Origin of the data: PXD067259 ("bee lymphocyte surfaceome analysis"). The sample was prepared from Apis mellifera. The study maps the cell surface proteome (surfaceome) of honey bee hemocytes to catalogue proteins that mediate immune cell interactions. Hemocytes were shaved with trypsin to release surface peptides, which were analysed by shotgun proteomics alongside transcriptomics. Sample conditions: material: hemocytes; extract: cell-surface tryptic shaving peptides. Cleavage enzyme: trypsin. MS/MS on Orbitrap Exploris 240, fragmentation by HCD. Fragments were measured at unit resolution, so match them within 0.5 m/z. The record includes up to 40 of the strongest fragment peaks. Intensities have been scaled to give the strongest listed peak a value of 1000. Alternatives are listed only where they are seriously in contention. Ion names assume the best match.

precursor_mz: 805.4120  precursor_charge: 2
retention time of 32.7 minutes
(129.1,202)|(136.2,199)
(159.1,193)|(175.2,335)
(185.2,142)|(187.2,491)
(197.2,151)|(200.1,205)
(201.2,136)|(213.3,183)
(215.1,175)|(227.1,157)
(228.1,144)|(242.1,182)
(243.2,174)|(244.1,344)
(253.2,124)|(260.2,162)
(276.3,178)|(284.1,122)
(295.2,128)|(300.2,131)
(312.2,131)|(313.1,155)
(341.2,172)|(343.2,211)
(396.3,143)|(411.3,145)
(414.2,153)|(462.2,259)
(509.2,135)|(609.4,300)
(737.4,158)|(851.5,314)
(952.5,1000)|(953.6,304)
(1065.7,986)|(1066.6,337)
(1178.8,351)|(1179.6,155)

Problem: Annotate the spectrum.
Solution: 175.2 -> y1 +R | 276.3 -> y2 +T | 462.2 -> y4 +SV | 609.4 -> y5 +F | 737.4 -> y6 +Q | 851.5 -> y7 +N | 952.5 -> y8 +T | 1065.7 -> y9 +L | 1178.8 -> y10 +L | 187.2 -> b2 +AD | 244.1 -> b3 +G | 227.1 -> b3-17 | 313.1 -> b4-18 | 414.2 -> b5-18 | 159.1 -> a2 | 953.6 -> y8 M+1 | 1066.6 -> y9 M+1 | 1179.6 -> y10 M+1

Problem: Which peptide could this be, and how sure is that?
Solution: ADGSTLLTNQFSVTR [almost certain, 99%]

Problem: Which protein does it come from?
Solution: Endoplasmic reticulum-Golgi intermediate compartment protein 3 (410338, A0A7M7R6L7), residues 290 to 304.